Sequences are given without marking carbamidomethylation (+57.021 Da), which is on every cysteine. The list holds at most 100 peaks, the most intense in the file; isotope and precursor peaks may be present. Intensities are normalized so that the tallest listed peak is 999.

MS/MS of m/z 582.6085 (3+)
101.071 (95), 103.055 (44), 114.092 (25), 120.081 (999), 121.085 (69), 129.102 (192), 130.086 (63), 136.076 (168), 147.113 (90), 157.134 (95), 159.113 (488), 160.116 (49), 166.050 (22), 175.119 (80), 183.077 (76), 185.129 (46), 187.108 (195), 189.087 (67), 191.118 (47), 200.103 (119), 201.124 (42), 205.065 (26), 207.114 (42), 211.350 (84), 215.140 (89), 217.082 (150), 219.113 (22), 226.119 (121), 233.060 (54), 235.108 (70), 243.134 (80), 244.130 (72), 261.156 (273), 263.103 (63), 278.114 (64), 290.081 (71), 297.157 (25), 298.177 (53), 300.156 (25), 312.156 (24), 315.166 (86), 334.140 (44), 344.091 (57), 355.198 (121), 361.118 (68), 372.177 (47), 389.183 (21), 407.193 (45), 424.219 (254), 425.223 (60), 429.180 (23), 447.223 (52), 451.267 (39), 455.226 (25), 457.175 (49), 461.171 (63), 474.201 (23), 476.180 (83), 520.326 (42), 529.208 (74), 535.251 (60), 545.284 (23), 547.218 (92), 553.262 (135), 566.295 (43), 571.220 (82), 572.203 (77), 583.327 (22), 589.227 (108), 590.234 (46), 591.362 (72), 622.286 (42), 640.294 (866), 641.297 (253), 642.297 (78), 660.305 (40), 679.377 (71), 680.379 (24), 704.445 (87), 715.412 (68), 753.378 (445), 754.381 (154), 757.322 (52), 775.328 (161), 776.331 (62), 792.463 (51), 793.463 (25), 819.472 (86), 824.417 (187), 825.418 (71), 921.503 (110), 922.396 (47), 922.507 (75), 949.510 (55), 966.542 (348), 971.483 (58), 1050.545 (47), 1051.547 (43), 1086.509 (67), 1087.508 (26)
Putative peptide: SVQ(+0.98)CALDFAISEYNK
How sure: secure
Modified residues: deamidation on Q3
Error: +3.4 ppm
Taxon: Homo sapiens
Measured neutral mass: 1744.804 Da
Order taken from the database: S1-V2, Q3-C4
Peaks accounted for:
120.081  imm F
121.085  imm F isotope
129.102  y1-18
130.086  y1-17
136.076  imm Y
147.113  y1
157.134  int. AL-28
159.113  a2
160.116  a2 isotope
185.129  int. AL
187.108  b2
189.087  int. SE-28
191.118  int. FA-28
201.124  int. IS
217.082  int. SE
219.113  int. FA
235.108  int. DF-28
244.130  y2-17
261.156  y2
263.103  int. DF
278.114  int. YN
290.081  int. Q(+0.98)C
300.156  int. ALD
334.140  int. DFA
361.118  int. Q(+0.98)CA
407.193  y3-17
424.219  y3
425.223  y3 isotope
447.223  int. ALDF
474.201  int. Q(+0.98)CAL
476.180  b4
529.208  b5-18
535.251  y4-18
547.218  b5
553.262  y4
622.286  y5-18
640.294  y5
641.297  y5 isotope
642.297  y5 2nd isotope
660.305  b6
753.378  y6
754.381  y6 isotope
757.322  b7-18
775.328  b7
776.331  b7 isotope
824.417  y7
825.418  y7 isotope
922.396  b8
971.483  y8
1086.509  y9
1087.508  y9 isotope

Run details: The sample comes from Homo sapiens. The protease here was trypsin. MS2 fragmentation method: HCD.